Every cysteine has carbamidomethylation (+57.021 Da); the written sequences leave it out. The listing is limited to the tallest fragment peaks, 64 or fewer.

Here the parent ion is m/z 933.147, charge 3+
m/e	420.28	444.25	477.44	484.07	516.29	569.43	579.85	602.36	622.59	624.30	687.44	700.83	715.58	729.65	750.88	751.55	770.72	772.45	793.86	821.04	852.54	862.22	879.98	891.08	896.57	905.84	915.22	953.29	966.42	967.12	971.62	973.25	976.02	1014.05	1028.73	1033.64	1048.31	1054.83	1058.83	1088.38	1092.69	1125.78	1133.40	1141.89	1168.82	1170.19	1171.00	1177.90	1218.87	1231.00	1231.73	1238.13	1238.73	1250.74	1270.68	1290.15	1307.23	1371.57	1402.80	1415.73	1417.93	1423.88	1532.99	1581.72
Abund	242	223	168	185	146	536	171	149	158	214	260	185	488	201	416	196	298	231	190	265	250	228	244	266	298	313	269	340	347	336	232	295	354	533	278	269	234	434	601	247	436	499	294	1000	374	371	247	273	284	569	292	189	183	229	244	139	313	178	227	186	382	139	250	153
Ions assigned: y7 715.58, y8 +G 772.45, y14++ 729.65, y15++ +E 793.86, y18++ +NLQ 971.62, y19++ +N 1028.73, y21++ +PE 1141.89, b5 516.29, b21++ 1125.78, b23-H2O++ 1238.13
Match: EISSVPENNLQEPQFSLLGPALEASK (0.90)
Modified residues: none
Bonds covered: 8 of 25
From protein: DUF4393 domain-containing protein (NWMN_0274, A0A0H3KFS4)
Observed mass: 2796.419 Da
Residues whose order the peaks leave open: E1-V5, P6-E7, N9-Q11, P13-L18, P20-A21, L22-K26

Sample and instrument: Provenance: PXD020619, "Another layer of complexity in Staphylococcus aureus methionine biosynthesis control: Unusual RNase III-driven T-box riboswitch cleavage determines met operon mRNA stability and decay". The origin of the sample is Staphylococcus aureus subsp. aureus str. Newman. Sample conditions: strain: Newman; material: cells; medium: chemically defined medium without methionine; treatment: methionine addition after methionine deprivation; dose: 10 mM methionine. Digestion was done with trypsin. MS2 resolution: low (0.5 m/z tolerance).